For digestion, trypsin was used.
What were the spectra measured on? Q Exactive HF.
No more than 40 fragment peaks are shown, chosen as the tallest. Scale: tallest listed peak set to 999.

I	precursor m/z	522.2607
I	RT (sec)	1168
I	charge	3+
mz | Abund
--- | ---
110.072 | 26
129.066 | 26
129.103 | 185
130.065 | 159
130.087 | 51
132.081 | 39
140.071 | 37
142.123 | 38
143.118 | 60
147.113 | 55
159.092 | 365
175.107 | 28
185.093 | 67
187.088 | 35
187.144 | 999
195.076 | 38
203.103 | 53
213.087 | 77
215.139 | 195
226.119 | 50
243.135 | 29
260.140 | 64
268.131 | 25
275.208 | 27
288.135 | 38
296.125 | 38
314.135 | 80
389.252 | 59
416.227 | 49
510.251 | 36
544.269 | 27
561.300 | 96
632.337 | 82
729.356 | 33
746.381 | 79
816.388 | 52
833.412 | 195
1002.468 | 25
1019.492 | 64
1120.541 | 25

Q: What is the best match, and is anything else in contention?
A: TLETTWSNAGDNKK
Match probability: 0.99

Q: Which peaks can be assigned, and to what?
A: 187.144 is a2 | 159.092 is immonium W | 215.139 is b2 | 833.412 is y8 | 129.103 is y1-H2O | 561.300 is y5 | 632.337 is y6 | 746.381 is y7 | 185.093 is internal-TT-H2O | 1019.492 is y9 | 260.140 is internal-TW-CO | 389.252 is y3 | 147.113 is y1 | 203.103 is internal-TT | 816.388 is y8-NH3 | 130.087 is y1-NH3 | 288.135 is internal-TW | 510.251 is y9++ | 729.356 is y7-NH3 | 243.135 is internal-LE | 175.107 is internal-TT-CO | 275.208 is y2 | 544.269 is y5-NH3 | 129.066 is internal-AG | 1120.541 is y10 | 1002.468 is y9-NH3

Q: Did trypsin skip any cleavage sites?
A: The enzyme failed to cut after K13, giving a count of 1.